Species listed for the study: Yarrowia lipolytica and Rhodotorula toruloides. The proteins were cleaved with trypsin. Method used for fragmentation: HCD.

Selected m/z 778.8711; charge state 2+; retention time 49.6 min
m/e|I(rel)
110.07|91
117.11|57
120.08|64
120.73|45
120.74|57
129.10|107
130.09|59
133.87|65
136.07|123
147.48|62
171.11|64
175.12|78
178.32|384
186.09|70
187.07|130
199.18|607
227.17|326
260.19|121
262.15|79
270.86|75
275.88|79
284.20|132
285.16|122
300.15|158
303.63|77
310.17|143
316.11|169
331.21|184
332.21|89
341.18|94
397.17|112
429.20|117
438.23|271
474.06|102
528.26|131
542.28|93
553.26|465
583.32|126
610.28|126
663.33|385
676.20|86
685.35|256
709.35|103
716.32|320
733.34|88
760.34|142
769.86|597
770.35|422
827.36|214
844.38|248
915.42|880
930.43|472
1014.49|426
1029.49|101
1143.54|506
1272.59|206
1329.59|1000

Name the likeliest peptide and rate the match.
QGVENVSMEAHDLK
ID confidence: very high
Other contenders: none close

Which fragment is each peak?
mz,ion
110.07,Imm-H
129.10,y1-H2O
130.09,y1-NH3
186.09,b2
260.19,y2
285.16,b3
397.17,b4-NH3
583.32,y5
610.28,b6-NH3
769.86,prec-H2O^2
770.35,prec-NH3^2
827.36,b8-H2O
930.43,y8
1029.49,y9
1143.54,y10
1272.59,y11

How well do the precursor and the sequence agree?
The theoretical m/z is 778.8723, which gives an error of -1.5 ppm.